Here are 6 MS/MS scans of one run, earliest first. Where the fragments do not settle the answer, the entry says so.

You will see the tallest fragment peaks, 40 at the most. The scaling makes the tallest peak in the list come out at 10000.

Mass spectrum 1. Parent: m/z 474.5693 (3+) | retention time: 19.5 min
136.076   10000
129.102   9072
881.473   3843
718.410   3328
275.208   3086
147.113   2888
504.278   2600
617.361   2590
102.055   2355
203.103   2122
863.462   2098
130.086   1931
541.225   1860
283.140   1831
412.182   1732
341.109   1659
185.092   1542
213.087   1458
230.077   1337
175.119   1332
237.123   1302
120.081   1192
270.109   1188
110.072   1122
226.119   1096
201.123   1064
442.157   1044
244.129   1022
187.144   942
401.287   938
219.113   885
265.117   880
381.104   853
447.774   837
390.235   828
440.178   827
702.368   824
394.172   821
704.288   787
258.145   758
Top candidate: TE(-18.01)GDGVYTLNDKK (prob. 0.55); else T(-18.01)EGDGVYTLNDKK (prob. 0.30)
Identified fragments, assuming the first: 129.102: y1-H2O | 130.086: y1-NH3 | 136.076: imm(Y) | 147.113: y1 | 185.092: a2 | 213.087: b2 | 230.077: internal ND | 237.123: internal YT-CO | 244.129: y4-NH3++ | 265.117: internal YT | 270.109: b3 | 275.208: y2 | 341.109: internal E(-18.01)GDG | 390.235: y3 | 442.157: b5 | 504.278: y4 | 541.225: b6 | 617.361: y5 | 704.288: b7 | 718.410: y6 | 863.462: y7-H2O | 881.473: y7

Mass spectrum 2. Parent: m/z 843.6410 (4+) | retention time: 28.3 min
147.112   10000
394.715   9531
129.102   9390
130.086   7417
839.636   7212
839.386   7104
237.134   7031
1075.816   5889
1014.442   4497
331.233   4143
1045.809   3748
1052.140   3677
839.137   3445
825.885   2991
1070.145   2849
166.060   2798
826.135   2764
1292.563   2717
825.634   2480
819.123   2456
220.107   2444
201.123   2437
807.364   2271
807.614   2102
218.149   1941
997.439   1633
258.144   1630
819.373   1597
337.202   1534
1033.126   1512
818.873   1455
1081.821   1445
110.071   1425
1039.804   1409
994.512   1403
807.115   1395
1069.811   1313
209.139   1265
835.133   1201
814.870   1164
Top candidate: no confident match

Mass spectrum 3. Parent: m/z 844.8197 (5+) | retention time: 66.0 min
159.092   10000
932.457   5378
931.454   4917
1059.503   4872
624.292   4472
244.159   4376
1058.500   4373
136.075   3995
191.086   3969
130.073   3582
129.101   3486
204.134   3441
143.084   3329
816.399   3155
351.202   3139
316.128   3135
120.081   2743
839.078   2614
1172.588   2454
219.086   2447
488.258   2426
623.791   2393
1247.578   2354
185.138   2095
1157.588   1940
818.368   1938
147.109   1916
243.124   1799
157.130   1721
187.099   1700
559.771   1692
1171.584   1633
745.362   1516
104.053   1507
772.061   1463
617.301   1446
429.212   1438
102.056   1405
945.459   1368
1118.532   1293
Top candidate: DC(+57.02)HLAQVPSHTVVARSMGGKEDLIW(+15.99)ELLNQAQEHFGK at M+3 (prob. 0.75); else DC(+57.02)HLAQVPSHTVVARSM(+15.99)GGKEDLIWELLNQAQEHFGK at M+3 (prob. 0.15)
Identified fragments, assuming the first: 102.056: imm(E) | 104.053: imm(M) | 120.081: imm(F) | 129.101: y1-H2O | 159.092: imm(W) | 204.134: y2 | 351.202: y3 | 488.258: y4 | 617.301: y5 | 745.362: y6 | 816.399: y7 | 945.459: b17++ | 1058.500: y9 | 1059.503: y9 isotope | 1171.584: y10 | 1172.588: y10 isotope

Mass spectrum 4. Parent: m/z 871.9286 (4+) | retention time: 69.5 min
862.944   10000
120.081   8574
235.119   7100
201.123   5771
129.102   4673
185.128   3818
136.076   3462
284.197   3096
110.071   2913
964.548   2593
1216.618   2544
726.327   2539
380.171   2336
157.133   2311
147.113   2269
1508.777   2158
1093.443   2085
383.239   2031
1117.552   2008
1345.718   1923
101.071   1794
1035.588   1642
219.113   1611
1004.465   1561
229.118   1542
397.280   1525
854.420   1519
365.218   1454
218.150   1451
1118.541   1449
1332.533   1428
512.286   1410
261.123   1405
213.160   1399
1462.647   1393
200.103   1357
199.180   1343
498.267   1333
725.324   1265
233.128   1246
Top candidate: DLGEENFKALVLIAFAQYLQQC(+119.00)PFEDHVK (prob. 0.35)
Identified fragments: 101.071: imm(Q) | 110.071: imm(H) | 120.081: imm(F) | 129.102: y1-H2O | 136.076: imm(Y) | 147.113: y1 | 201.123: a2 | 229.118: b2 | 284.197: internal ALV | 383.239: y3 | 397.280: internal ALVL | 498.267: y4 | 725.324: internal PFEDHV | 1004.465: b9 | 1093.443: y8 | 1117.552: b10 | 1216.618: b11 | 1332.533: y10-NH3 | 1462.647: y11

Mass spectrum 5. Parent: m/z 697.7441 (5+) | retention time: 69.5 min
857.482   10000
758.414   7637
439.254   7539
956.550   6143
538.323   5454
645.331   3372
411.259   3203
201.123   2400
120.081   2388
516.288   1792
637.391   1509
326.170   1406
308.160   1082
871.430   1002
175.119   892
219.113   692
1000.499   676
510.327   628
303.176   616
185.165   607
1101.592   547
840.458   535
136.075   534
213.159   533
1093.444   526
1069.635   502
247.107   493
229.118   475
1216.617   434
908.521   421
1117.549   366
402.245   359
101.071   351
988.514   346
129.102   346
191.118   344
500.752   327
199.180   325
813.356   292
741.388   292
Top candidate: DLGEENFKALVLIAFAQYLQQC(+119.00)PFEDHVK (prob. 0.40)
Identified fragments: 101.071: imm(Q) | 120.081: imm(F) | 129.102: y1-H2O | 136.075: imm(Y) | 201.123: a2 | 229.118: b2 | 813.356: y12++ | 871.430: y7 | 1093.444: y8 | 1117.549: b10 | 1216.617: b11

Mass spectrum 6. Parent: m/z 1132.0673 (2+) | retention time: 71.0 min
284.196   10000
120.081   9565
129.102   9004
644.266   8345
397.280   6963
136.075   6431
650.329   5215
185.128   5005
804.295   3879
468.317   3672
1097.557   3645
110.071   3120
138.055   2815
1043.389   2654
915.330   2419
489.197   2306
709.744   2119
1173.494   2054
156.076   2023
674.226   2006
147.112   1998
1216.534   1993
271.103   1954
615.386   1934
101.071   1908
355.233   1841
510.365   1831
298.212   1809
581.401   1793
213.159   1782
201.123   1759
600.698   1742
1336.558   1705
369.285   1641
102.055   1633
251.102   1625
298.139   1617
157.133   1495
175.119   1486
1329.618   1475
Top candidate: ALVLIAFAQYLQQC(+57.02)PFEDH (prob. 0.99)
Identified fragments: 101.071: imm(Q) | 102.055: imm(E) | 110.071: imm(H) | 120.081: imm(F) | 136.075: imm(Y) | 156.076: y1 | 157.133: a2 | 185.128: b2 | 213.159: internal LV | 271.103: y2 | 284.196: b3 | 298.212: internal LIA | 369.285: a4 | 397.280: b4 | 489.197: internal PFED | 510.365: b5 | 581.401: b6 | 644.266: y5 | 804.295: y6 | 915.330: y7-NH3 | 1043.389: y8-NH3 | 1173.494: y9 | 1336.558: y10

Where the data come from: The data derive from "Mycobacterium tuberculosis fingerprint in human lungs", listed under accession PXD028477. The study covers Homo sapiens and Mycobacterium tuberculosis H37Rv. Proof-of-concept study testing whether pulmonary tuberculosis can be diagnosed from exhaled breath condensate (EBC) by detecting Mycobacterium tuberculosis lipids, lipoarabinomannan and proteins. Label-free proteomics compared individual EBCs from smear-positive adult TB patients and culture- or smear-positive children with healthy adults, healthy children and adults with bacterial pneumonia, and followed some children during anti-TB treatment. Sample details: material: exhaled breath condensate; extract: total protein, trypsin digest. Digestion of the proteins employed trypsin. The spectra were recorded on Q Exactive HF-X.